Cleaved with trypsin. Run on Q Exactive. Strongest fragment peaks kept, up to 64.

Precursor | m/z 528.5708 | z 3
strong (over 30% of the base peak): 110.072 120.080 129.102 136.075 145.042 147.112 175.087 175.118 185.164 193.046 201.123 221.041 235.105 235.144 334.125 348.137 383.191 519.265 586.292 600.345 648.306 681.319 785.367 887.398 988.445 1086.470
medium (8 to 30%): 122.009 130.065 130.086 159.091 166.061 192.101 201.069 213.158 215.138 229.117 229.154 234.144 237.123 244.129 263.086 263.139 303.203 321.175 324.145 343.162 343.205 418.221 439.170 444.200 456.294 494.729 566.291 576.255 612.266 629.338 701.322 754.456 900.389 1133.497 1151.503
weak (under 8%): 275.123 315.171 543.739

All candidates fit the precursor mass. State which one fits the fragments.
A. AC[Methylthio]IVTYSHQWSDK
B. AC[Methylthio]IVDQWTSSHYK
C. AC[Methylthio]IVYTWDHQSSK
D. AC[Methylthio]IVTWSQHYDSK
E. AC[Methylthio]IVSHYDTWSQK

Pick C, AC[Methylthio]IVYTWDHQSSK. Match counts for b and y ions: 8 for A, 5 for B, 13 for C, 7 for D and 5 for E.

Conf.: very strong, 99%
Marked peaks:
imm(H): 110.072
y1-18: 129.102
y1-17: 130.086
imm(Y): 136.075
y1: 147.112
imm(W): 159.091
a2: 193.046
b2: 221.041
y2: 234.144
y3: 321.175
b3: 334.125
int. WDH: 439.170
y7^2: 444.200
y8^2: 494.729
y9^2: 576.255
y5: 586.292
y6: 701.322
y7: 887.398
y8: 988.445
y9-18: 1133.497
y9: 1151.503
Likely co-fragmented peptide: DFPHWDHETWGR [z=3] - y1 175.118, y3 418.221, y4 519.265, y5 648.306, y6 785.367, y7 900.389, y8 1086.470